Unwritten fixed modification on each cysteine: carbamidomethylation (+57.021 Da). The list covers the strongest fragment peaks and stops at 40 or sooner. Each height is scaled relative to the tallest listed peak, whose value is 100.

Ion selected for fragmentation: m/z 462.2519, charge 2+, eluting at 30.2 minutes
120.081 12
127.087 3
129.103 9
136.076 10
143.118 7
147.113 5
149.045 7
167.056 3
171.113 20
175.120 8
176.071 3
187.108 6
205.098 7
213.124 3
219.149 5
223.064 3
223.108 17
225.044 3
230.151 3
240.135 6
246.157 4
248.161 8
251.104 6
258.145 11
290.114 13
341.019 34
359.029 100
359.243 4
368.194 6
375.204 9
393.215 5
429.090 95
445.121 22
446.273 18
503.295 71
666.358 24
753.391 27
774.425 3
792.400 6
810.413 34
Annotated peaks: [(136.076, "imm. Y"), (143.118, "a2"), (171.113, "b2"), (175.120, "y1"), (223.108, "internal SY-CO"), (230.151, "a3"), (240.135, "b3-H2O"), (246.157, "y2"), (251.104, "internal SY"), (258.145, "b3"), (359.243, "y3"), (368.194, "y7-H2O++"), (446.273, "y4"), (503.295, "y5"), (666.358, "y6"), (753.391, "y7"), (792.400, "y8-H2O"), (810.413, "y8")]
Plausible peptides:
- LGSYGSLAR - 0.99
Precursor mass error: +2.2 ppm | Explained intensity: 44% | Protein: Proteasome subunit beta type-4 (PSMB4, P28070) | Residues: 72-80 | Residues whose order the peaks leave open: none

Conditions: Taxonomy: Homo sapiens. MS/MS fragmentation: HCD.